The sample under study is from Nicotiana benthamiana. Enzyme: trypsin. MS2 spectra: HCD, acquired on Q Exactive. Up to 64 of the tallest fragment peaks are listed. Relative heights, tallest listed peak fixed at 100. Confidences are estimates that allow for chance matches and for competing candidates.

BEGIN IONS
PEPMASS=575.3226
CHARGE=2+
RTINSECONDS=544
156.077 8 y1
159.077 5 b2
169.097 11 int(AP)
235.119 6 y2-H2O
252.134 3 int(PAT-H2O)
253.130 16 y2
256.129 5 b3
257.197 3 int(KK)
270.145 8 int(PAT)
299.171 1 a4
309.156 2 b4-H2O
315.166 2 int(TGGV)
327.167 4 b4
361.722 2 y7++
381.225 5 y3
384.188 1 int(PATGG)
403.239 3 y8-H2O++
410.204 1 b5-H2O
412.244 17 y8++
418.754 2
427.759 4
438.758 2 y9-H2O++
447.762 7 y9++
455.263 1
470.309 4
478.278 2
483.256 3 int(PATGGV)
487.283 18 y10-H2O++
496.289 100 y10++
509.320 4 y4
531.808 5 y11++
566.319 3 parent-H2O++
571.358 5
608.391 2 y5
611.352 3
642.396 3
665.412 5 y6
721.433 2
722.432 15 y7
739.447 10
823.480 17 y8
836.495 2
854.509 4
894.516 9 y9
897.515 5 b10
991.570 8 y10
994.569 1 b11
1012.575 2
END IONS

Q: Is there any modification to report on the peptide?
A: No modification to report.

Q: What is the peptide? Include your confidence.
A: SAPATGGVKKPH [very high]

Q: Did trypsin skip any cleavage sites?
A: 1, after K9.

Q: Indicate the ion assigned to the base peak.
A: That peak, m/z 496.289, is y10++: the last 10 residues (PATGGVKKPH), charge 2+.